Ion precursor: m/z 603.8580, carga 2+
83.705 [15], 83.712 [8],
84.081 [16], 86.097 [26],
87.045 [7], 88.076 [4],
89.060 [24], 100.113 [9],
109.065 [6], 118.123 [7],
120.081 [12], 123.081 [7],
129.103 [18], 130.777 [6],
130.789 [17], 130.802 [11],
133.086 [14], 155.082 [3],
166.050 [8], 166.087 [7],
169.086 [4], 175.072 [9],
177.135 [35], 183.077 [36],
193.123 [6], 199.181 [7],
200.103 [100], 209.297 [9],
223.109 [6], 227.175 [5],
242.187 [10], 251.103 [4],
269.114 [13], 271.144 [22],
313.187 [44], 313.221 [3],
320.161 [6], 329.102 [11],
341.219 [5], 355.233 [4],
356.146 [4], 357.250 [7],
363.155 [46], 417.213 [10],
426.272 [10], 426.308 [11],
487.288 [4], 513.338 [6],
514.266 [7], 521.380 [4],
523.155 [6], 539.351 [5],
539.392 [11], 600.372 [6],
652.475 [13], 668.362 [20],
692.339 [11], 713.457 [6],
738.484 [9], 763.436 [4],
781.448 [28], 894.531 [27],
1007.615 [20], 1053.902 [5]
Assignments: y2 (269.114); y3 (356.146); y6 (668.362); y7 (781.448); y8 (894.531); y9 (1007.615); b2 (200.103); b3 (313.187); b4 (426.272); b5 (539.351); b7 (738.484); y2-18 (251.103); y7-18 (763.436); b2-17 (183.077); SS internal (175.072); LI-28 internal (199.181); LI internal (227.175); LK internal (242.187); LKA internal (313.221); QLI internal (355.233); ILKA internal (426.308); immonium K-17 (84.081); immonium L/I (86.097)
Match: AQLILKAISSY
Estimated confidence: near certain, 99%
Modifications: none
Monoisotopic mass: 1205.7020 Da
Precursor mass error: -0.4 ppm
Matched intensity: 49%
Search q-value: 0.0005
Source protein: Core histone macro-H2A.1 (MACROH2A1, O75367)
Observed mass: 1205.701 Da
Order taken from the database: A1-Q2, K6-A7, S10-Y11

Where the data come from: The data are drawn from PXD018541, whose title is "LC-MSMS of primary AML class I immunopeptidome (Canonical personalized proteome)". Taxonomy: Homo sapiens. The study sought tumor-specific antigens for an anti-leukemia vaccine by deep profiling of MHC class I-presented peptides from primary acute myeloid leukemia samples of 19 patients. Immunopeptidomes were searched against personalized canonical proteomes derived from each patient's RNA sequencing. One patient sample was expanded as a xenograft tumor in immunodeficient mice. Undigested sample; no protease applied. Instrument used: Q Exactive HF.